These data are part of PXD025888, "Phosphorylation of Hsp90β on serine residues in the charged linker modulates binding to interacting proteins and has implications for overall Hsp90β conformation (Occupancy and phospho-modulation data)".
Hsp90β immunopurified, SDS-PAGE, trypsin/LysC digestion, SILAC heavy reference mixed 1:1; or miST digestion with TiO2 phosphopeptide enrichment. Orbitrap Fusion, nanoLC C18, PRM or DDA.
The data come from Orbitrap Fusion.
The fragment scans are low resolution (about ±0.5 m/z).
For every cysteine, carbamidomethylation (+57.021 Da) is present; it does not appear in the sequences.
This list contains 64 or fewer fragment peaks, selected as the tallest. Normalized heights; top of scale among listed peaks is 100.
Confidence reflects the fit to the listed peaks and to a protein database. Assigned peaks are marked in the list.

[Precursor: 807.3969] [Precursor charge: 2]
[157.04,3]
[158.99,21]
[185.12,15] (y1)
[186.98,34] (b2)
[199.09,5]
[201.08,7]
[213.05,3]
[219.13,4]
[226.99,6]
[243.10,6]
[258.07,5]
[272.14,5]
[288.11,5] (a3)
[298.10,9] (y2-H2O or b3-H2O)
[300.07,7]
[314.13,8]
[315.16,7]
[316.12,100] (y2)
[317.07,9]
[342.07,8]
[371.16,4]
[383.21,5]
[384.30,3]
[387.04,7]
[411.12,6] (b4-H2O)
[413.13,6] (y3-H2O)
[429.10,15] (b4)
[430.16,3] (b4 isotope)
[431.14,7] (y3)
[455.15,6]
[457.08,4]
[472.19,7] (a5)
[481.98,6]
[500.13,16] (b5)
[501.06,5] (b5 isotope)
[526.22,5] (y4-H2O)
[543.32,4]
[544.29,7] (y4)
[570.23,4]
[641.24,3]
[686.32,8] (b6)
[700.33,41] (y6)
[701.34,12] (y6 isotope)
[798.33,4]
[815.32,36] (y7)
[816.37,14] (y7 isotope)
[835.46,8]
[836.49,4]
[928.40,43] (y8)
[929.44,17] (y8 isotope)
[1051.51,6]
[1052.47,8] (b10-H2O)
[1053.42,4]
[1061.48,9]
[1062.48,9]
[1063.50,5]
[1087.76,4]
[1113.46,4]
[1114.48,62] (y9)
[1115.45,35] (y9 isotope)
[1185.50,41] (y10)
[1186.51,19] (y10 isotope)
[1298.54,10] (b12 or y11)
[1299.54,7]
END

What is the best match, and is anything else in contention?
#1 DAELAWIDGVLDMR(+10.01) (prob. 95%)

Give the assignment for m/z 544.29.
That's y4 at m/z 544.29, in other words the last 4 residues (LDMR), charge 1+.

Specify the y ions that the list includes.
y1, y2, y3, y4, y6, y7, y8, y9 and y10.

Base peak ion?
Ion: y2. m/z: 316.12. Corresponds to the last 2 residues (MR), charge 1+.

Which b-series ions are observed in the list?
b2, b4, b5 and b6.